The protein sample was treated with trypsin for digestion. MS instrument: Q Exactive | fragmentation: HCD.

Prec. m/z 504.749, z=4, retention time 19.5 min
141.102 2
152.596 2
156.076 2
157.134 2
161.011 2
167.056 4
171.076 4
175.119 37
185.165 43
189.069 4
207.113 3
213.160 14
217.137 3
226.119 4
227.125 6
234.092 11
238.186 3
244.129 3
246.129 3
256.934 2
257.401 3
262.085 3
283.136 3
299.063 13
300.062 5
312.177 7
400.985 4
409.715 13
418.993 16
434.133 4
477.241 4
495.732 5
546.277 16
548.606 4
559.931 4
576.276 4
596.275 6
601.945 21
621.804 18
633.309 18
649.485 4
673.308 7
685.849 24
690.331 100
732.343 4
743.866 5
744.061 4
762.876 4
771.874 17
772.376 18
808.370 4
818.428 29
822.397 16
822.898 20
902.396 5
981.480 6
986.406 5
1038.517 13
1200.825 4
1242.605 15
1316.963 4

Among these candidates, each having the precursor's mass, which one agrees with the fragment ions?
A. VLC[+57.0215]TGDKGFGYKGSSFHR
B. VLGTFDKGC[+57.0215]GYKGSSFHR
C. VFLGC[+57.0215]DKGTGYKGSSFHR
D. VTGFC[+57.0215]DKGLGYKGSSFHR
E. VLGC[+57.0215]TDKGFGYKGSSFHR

A, peptide VLC[+57.0215]TGDKGFGYKGSSFHR.

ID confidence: 99%
Matched peaks: y(6) at 690.331 | a(2) at 185.165 | y(1) at 175.119 | y(7) at 818.428 | y(12)^2 at 685.849 | y(16)^3 at 601.945 | y(15)^2+i at 822.898 | y(11)^2 at 621.804 | y(14)^2+i at 772.376 | y(5) at 633.309 | y(14)^2 at 771.874 | y(4) at 546.277 | y(15)^2 at 822.397 | y(11) at 1242.605 | b(2) at 213.160 | y(9) at 1038.517 | y(7)^2 at 409.715 | int. C[+57.0215]T-CO at 234.092 | y(2) at 312.177 | y(6)-NH3 at 673.308 | y(8) at 981.480 | y(14)-H2O^2 at 762.876 | y(15)^3 at 548.606 | int. C[+57.0215]TGD at 434.133 | int. DK at 244.129 | int. C[+57.0215]T at 262.085